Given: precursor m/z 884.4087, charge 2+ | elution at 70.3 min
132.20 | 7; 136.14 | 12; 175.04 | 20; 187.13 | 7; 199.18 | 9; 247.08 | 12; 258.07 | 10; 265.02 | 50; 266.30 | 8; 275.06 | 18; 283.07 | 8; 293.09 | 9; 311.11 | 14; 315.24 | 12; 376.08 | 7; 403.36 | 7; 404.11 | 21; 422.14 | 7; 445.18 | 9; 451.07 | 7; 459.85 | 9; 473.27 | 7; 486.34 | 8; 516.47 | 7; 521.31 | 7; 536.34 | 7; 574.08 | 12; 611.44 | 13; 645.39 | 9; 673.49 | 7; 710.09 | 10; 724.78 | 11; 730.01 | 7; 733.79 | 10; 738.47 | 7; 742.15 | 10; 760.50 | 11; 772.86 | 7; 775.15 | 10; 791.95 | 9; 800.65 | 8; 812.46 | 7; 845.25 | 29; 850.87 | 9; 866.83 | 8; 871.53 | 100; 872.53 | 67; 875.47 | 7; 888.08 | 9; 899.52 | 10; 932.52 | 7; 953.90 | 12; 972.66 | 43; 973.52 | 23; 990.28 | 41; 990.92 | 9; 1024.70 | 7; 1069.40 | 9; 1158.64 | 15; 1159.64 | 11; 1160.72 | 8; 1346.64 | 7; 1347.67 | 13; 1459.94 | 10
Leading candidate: EYESTWTPEEIVER (confidence 99%)
Elemental formula: C78H114N18O29 | Monoisotopic mass: 1766.7999 Da | Precursor mass error: +1.7 ppm | Matched intensity: 50% | Stretches of unproven order: E1-Y2, S4-T5, P8-E9, V12-E13
Fragment assignments: 871.53 (y7), 872.53 (y7 iso1), 265.02 (a2), 972.66 (y8), 973.52 (y8 iso1), 404.11 (b3-H2O), 175.04 (y1), 275.06 (b2-H2O), 1158.64 (y9), 1347.67 (b11-H2O), 136.14 (imm(Y)), 1159.64 (y9 iso1), 293.09 (b2), 645.39 (y5), 516.47 (y4), 422.14 (b3), 875.47 (p-H2O 2+), 738.47 (y12 2+), 403.36 (y3), 1346.64 (y11)

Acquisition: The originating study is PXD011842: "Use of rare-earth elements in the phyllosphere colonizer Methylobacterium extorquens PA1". Organism(s): Methylorubrum extorquens PA1. Digestion: trypsin. Fragmentation: HCD; instrument: Orbitrap Fusion. Fragment tolerance: 0.5 m/z.